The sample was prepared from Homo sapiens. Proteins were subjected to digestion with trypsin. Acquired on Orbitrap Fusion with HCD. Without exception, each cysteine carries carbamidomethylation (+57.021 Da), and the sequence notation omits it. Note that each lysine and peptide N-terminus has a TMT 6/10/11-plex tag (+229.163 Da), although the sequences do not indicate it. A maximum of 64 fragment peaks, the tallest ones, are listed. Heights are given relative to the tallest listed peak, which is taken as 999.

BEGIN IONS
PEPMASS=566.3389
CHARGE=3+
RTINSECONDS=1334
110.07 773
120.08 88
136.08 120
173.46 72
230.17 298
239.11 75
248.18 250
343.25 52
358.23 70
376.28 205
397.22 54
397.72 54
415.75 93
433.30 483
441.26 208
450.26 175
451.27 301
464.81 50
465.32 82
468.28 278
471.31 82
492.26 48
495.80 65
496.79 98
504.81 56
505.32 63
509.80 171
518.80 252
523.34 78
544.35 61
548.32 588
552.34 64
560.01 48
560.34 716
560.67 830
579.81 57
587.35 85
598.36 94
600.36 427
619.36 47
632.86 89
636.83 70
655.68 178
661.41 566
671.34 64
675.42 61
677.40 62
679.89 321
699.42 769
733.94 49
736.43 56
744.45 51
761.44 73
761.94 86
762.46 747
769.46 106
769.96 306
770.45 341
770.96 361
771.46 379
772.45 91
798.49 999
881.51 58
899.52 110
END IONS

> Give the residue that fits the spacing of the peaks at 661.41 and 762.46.
That is a gap of 101.05, so it matches threonine (T) (residue mass 101.05).

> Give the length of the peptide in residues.
A total of 11 residues.

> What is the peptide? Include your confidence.
QLEVVHTLDGK (99%)

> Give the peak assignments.
- b5, 798.49
- prec-H2O^3 iso1, 560.67
- imm(H), 110.07
- b4, 699.42
- y5, 762.46
- prec-H2O^3, 560.34
- y3, 548.32
- y4, 661.41
- y2, 433.30
- b3, 600.36
- internal-VHTL, 451.27
- tag ion, 230.17
- b6^2, 468.28
- b7^2, 518.80
- y6-H2O^2, 441.26
- y1, 376.28
- y6^2, 450.26
- b7-H2O^2, 509.80
- y6, 899.52
- b9^2, 632.86
- b2, 471.31
- internal-HT, 239.11
- b1, 358.23
- y6-H2O, 881.51

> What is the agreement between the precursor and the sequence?
Theoretical m/z = 566.3381, thus error = +1.4 ppm.